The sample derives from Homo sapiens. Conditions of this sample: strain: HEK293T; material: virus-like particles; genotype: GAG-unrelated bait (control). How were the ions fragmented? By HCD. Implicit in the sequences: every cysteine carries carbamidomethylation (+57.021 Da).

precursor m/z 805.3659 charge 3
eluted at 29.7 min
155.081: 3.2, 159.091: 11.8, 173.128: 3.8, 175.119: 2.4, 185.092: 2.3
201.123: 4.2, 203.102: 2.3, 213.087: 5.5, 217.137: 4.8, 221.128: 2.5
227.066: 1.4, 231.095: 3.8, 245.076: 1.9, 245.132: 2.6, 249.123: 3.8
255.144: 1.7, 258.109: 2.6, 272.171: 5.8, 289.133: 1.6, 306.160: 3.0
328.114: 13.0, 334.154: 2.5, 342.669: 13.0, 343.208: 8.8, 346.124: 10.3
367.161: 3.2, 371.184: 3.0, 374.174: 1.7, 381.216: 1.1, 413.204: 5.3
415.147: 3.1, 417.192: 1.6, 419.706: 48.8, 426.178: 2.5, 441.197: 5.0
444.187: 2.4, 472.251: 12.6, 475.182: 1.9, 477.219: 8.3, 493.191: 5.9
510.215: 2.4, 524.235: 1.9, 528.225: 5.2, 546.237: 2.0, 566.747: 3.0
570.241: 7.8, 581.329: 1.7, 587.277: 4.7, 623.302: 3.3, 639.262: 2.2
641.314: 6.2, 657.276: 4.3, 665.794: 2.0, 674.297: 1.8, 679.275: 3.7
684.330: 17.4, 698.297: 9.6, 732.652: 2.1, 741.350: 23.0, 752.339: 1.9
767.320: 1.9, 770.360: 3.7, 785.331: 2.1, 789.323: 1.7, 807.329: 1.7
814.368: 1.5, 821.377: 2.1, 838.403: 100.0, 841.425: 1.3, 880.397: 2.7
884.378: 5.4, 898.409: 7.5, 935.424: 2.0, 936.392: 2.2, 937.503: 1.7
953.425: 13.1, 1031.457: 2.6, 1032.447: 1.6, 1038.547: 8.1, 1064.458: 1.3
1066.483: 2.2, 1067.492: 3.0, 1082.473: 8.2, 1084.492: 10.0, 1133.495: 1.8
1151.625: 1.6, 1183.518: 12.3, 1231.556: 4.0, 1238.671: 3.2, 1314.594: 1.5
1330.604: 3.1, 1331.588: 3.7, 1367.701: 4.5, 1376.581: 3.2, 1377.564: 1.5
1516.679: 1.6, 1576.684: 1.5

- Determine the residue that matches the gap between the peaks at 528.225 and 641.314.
  The match is leucine or isoleucine (L/I): gap 113.089, residue mass 113.084.

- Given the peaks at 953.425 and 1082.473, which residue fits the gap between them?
  Subtraction gives 129.048, which matches the residue mass of glutamate (E) (129.043).

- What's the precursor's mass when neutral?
  Applying (m/z − 1.00728) × 3 yields 2413.076 Da.

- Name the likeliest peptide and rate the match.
  1. LSPDDIEQWFTEDPGPDEAPR: 0.99

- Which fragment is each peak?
  y1: 175.12
y2: 272.17
y3: 343.21
y4: 472.25
y5: 587.28
y6: 684.33
y6++: 342.67
y7: 741.35
y8: 838.40
y8++: 419.71
y9: 953.43
y9++: 477.22
y10: 1082.47
y11: 1183.52
y12++: 665.79
y13: 1516.68
b2: 201.12
b4: 413.20
b5: 528.23
b6: 641.31
b7: 770.36
b8: 898.41
b9: 1084.49
b10: 1231.56
b13: 1576.68
y2-NH3: 255.14
y6-NH3++: 334.15
y8-NH3: 821.38
y9-H2O: 935.42
y10-H2O: 1064.46
b5-H2O: 510.22
b6-H2O: 623.30
b7-H2O: 752.34
b8-H2O: 880.40
b9-H2O: 1066.48
b11-H2O: 1314.59
a2: 173.13
int. PG: 155.08
int. SP: 185.09
int. PD: 213.09
int. FT-CO: 221.13
int. ED-H2O: 227.07
int. ED: 245.08
int. FT: 249.12
int. EQ: 258.11
int. PDD: 328.11
int. TED: 346.12
int. DPGP: 367.16
int. SPDD: 415.15
int. EQW-H2O: 426.18
int. PDDI: 441.20
int. EQW: 444.19
int. FTED: 493.19
int. PDDIE: 570.24
int. PDDIEQ: 698.30
immonium W: 159.09

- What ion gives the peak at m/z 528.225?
  Assignment for m/z 528.225: b5, i.e. the first 5 residues (LSPDD), charge 1+.

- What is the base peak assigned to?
  The ion y8 accounts for m/z 838.403: the last 8 residues (PGPDEAPR), charge 1+.

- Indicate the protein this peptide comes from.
  Cellular tumor antigen p53 (TP53, P04637), residues 45 to 65.